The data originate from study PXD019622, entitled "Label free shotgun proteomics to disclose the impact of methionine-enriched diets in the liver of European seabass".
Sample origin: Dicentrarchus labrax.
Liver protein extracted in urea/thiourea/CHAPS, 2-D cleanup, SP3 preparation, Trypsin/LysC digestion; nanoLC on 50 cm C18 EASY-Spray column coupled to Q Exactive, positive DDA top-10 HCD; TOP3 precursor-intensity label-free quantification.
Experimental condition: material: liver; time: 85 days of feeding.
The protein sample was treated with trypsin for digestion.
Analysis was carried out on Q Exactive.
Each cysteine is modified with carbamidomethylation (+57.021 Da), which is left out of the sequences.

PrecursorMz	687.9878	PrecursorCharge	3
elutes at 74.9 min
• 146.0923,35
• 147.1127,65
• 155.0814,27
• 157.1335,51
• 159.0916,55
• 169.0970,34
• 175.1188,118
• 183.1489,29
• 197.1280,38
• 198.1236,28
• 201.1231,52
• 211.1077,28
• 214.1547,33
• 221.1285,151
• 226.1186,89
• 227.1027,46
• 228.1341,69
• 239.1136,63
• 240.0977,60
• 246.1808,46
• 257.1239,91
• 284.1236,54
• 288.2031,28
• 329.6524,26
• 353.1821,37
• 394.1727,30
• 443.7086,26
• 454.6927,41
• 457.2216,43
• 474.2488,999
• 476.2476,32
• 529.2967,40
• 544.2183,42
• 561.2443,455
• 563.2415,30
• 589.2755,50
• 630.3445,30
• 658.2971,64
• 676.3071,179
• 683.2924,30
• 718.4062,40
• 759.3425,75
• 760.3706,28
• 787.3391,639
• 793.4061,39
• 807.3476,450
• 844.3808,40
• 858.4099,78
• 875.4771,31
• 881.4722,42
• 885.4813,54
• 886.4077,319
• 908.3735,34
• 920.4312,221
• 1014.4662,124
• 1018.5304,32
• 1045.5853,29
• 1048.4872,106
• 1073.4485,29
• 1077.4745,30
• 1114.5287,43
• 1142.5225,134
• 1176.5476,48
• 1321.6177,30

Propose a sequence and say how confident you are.
RAMSDPEVQQIMSDPAMR (prob. 0.99)

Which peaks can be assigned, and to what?
- y1, 175.1188
- y4, 474.2488
- y5, 589.2755
- y6, 676.3071
- y7, 807.3476
- y8, 920.4312
- y9, 1048.4872
- y10, 1176.5476
- b5, 561.2443
- b6, 658.2971
- b6^2, 329.6524
- b7, 787.3391
- b7^2, 394.1727
- b8, 886.4077
- b8^2, 443.7086
- b9, 1014.4662
- b10, 1142.5225
- y4-NH3, 457.2216
- b5-NH3, 544.2183
- a7, 759.3425
- a8, 858.4099
- a10, 1114.5287
- internal PA, 169.0970
- internal PE, 227.1027
- internal VQ, 228.1341
- internal QQ, 257.1239
- internal DPA, 284.1236

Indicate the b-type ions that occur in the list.
b5, b6, b7, b8, b9 and b10.

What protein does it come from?
Stress-induced-phosphoprotein 1 (stip1, A0A8C4I188), residues 511 to 528.